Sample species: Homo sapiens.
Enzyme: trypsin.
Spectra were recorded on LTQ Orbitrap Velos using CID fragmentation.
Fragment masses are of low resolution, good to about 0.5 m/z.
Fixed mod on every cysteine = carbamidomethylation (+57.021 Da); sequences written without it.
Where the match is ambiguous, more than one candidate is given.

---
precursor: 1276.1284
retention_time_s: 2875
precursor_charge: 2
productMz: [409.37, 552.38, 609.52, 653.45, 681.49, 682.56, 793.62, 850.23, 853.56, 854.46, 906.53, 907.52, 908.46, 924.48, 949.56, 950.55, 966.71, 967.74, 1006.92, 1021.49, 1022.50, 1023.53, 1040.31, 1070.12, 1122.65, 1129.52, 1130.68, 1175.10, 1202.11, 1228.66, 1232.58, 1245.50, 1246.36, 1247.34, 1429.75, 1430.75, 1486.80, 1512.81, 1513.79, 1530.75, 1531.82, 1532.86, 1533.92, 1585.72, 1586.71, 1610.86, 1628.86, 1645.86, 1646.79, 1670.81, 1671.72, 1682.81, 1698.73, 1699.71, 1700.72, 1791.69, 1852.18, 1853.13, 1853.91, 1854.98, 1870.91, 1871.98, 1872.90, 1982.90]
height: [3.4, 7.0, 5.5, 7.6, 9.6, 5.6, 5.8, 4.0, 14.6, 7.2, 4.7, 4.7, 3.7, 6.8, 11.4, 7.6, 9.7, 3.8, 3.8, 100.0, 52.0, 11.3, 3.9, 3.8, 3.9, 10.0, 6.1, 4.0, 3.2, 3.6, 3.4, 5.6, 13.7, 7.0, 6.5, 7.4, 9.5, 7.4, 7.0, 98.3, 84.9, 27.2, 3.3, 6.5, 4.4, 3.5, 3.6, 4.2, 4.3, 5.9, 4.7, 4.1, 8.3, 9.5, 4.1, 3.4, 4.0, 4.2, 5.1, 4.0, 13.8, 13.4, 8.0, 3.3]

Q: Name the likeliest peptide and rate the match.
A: FFTREPQDTYHYLPFSLPHR
How sure: very strong

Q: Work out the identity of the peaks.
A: 409.37 (y3), 552.38 (b4), 609.52 (y5), 653.45 (a5), 681.49 (b5), 682.56 (b5 M+1), 853.56 (y7), 854.46 (y7 M+1), 906.53 (b7), 949.56 (y8-NH3), 950.55 (y8-NH3 M+1), 966.71 (y8), 967.74 (y8 M+1), 1021.49 (b8), 1022.50 (b8 M+1), 1122.65 (b9), 1129.52 (y9), 1130.68 (y9 M+1), 1429.75 (y11), 1512.81 (y12-H2O), 1530.75 (y12), 1531.82 (y12 M+1), 1585.72 (b12), 1586.71 (b12 M+1), 1628.86 (y13-NH3), 1645.86 (y13), 1646.79 (y13 M+1), 1670.81 (a13), 1698.73 (b13), 1699.71 (b13 M+1), 1870.91 (y15), 1871.98 (y15 M+1), 1982.90 (y16-NH3)

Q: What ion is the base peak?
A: The peak at m/z 1021.49 is assigned to b8, which represents the first 8 residues (FFTREPQD), charge 1+.

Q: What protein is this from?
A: Clusterin (CLU, P10909), residues 195 to 214.